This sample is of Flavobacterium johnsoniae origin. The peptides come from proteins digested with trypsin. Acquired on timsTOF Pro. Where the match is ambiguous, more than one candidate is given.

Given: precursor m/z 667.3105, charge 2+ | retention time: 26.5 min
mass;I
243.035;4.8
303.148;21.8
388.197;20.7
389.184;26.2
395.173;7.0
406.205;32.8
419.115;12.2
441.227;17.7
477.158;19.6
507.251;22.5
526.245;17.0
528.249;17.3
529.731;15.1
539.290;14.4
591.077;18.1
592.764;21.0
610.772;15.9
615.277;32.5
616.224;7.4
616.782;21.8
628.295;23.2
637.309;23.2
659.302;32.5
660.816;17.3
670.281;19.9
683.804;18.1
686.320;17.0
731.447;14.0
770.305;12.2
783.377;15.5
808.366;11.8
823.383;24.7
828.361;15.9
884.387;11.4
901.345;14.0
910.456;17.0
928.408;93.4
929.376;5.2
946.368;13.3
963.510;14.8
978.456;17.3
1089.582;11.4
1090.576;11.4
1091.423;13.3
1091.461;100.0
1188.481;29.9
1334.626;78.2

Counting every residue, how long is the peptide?
10 amino acid residues.

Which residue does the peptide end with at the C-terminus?
That is lysine (K).

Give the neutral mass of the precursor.
Computed: 1332.606 Da. Method: (m/z − 1.00728) × 2.

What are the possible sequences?
NKYTWDSYEK (99%)

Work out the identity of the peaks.
526.25 [y4], 928.41 [y7], 1091.46 [y8], 406.21 [b3], 507.25 [b4], 808.37 [b6], 529.73 [b8^2], 388.20 [b3-H2O], 389.18 [b3-NH3]

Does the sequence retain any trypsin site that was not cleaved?
Total missed: 1 (after K2).

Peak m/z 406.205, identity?
The peak at m/z 406.205 is b3: the first 3 residues (NKY), charge 1+.

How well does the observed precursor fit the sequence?
Theoretical m/z = 667.3066, thus error = +5.9 ppm.